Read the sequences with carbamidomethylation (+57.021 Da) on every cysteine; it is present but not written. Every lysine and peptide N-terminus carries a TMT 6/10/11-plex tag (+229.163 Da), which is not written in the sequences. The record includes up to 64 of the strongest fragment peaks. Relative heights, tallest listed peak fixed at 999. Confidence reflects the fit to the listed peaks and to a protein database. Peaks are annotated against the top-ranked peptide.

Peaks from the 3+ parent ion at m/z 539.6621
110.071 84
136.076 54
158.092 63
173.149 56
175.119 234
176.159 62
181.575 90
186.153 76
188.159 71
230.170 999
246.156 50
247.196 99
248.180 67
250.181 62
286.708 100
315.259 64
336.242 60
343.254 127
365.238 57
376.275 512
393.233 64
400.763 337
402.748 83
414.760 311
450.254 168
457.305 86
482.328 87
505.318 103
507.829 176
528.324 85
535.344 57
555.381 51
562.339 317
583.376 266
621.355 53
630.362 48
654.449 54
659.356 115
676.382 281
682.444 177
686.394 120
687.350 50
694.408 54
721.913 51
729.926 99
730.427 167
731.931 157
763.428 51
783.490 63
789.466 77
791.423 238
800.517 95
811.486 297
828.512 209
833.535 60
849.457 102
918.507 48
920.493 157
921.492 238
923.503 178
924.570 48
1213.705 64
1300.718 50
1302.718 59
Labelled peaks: tag ion at 230.17 | b2++ at 250.18 | a1 at 315.26 | b1 at 343.25 | y1 at 376.28 | b5++ at 414.76 | b2-NH3 at 482.33 | y2 at 505.32 | b7++ at 528.32 | y3 at 562.34 | b3-NH3 at 583.38 | b9++ at 621.36 | y4-NH3 at 659.36 | y4 at 676.38 | b4-NH3 at 682.44 | y5 at 789.47 | a5 at 800.52 | b5-NH3 at 811.49 | b5 at 828.51 | y6 at 918.51 | b6-NH3 at 924.57
Potential peptides:
* IRTVEINGEK (prob. 0.99)
Mass error: -1.1 ppm
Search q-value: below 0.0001
Organism: Mus musculus
Order not fixed by the main ion series: T3-V4

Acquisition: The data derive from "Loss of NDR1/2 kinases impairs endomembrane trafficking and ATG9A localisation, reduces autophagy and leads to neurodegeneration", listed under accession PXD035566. Species: Mus musculus. Recorded for this sample: strain: C57BL/6J background; material: hippocampus; time: postnatal day 20; extract: total proteome (phospho-enrichment flow-through), high-pH reversed-phase fraction; tmt mix: 5 control and 5 Ndr1/2 double knockout hippocampi; fraction: high-pH fraction 4. The peptides come from proteins digested with trypsin. Precursors were fragmented using HCD; instrument: Orbitrap Eclipse.